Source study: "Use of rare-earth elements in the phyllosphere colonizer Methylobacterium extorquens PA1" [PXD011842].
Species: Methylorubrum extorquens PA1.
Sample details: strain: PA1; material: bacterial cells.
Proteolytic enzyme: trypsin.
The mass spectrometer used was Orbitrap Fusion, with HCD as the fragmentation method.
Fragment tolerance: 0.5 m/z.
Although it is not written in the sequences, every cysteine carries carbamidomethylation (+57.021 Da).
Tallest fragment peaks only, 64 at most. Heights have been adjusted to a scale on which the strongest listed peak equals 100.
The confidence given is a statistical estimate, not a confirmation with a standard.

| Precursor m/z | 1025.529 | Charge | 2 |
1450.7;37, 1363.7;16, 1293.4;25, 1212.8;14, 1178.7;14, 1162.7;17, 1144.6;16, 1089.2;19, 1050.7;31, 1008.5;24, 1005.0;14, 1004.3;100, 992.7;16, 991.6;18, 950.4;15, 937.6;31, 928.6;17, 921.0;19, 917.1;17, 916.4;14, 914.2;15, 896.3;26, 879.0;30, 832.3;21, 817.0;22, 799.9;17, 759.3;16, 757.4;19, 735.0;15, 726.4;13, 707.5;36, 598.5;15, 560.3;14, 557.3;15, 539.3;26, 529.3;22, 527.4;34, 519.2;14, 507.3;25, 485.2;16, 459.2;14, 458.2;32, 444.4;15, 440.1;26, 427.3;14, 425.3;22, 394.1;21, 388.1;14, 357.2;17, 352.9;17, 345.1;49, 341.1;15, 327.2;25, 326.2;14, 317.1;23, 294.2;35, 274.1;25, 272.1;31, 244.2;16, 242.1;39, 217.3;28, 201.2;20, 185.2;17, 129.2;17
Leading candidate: none found